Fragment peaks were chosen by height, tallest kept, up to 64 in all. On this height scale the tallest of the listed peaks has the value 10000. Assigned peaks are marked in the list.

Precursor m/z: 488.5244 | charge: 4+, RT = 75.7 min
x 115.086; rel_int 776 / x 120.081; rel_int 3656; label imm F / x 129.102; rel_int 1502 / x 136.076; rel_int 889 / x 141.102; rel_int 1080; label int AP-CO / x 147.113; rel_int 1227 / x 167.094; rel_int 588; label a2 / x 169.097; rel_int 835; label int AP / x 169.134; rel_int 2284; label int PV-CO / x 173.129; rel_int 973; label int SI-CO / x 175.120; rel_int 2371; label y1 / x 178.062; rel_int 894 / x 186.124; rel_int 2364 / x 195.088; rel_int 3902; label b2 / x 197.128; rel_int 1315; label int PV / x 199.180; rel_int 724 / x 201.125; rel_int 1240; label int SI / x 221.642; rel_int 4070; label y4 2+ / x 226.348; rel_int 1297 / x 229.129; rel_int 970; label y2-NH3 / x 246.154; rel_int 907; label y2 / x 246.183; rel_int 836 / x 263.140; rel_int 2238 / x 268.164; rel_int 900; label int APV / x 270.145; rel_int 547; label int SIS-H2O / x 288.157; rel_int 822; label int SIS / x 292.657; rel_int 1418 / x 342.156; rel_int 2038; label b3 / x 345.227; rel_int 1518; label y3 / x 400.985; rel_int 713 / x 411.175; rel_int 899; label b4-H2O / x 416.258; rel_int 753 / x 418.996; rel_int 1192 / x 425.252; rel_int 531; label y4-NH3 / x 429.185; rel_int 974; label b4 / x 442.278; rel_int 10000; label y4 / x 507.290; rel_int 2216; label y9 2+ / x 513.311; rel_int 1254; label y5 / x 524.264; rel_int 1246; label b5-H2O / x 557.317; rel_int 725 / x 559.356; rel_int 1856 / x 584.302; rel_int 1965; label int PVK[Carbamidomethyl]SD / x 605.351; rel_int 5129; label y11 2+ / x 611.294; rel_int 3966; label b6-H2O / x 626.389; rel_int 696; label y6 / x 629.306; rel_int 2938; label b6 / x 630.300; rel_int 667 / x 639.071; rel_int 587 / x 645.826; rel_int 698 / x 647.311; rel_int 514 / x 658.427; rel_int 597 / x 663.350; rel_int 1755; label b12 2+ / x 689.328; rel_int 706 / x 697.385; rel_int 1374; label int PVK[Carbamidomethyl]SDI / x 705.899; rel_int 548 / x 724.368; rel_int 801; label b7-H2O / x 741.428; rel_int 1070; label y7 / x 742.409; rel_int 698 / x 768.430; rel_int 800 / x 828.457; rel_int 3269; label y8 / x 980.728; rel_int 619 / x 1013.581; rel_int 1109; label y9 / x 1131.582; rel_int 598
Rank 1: GHFSISIPVK[Carbamidomethyl]SDIAPVAR
ID confidence: very likely
Could also be: -
PTMs: carbamidomethylation on K10 | Precursor mass error: -0.1 ppm | Protein match: Alpha-2-macroglobulin (A2M, P01023) | Residues: 522-539 | Neutral mass: 1950.068 Da

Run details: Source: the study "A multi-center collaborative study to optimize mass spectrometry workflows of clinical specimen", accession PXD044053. The sample under study is from Homo sapiens. Enzyme used for proteolysis: trypsin. Peptides were fragmented with HCD.